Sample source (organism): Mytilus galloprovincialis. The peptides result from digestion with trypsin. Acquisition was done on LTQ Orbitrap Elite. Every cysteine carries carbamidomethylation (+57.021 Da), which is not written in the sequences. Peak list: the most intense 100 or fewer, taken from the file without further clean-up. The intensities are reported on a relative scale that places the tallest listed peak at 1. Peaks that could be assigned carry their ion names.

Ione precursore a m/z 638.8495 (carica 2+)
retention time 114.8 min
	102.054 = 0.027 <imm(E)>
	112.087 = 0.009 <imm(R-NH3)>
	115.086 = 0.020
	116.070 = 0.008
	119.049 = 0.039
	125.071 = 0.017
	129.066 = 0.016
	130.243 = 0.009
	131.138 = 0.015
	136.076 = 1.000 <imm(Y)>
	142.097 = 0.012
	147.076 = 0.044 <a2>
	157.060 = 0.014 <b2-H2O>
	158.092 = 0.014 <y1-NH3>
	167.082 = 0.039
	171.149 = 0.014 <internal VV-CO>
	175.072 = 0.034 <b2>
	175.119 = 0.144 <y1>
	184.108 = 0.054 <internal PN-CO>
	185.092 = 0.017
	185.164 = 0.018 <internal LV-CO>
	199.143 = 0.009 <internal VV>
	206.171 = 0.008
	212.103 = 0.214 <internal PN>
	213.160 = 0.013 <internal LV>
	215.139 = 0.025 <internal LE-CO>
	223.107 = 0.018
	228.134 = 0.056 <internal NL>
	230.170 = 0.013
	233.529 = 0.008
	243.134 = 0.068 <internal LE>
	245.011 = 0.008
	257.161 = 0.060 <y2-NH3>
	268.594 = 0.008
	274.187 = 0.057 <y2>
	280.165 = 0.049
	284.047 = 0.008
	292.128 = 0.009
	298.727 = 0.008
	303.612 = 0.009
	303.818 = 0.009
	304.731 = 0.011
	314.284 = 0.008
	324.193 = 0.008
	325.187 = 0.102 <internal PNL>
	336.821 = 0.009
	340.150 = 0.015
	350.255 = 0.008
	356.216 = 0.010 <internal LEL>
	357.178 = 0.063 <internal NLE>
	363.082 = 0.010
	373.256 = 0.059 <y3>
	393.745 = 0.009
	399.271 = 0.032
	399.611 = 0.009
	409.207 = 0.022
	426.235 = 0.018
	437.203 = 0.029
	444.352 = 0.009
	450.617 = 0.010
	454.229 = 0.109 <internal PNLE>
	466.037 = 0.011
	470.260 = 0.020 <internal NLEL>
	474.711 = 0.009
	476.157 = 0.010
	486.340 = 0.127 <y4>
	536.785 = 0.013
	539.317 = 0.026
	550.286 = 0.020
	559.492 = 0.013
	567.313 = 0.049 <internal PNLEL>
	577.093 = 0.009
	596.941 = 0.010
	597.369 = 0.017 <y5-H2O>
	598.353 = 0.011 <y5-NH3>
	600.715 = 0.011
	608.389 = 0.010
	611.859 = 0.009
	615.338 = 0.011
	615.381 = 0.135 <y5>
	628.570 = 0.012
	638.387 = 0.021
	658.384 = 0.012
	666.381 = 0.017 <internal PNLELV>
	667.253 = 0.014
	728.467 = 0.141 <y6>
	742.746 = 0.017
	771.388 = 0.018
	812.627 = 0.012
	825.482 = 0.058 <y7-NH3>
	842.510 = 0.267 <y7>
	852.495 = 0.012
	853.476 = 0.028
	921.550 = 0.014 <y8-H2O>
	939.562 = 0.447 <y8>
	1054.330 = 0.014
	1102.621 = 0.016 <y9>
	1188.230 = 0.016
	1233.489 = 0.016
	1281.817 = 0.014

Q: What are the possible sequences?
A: SSYPNLELVVR, near certain

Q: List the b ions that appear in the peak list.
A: b2.

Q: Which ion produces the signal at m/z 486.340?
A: Identity of m/z 486.340: y4 - the last 4 residues (LVVR), charge 1+.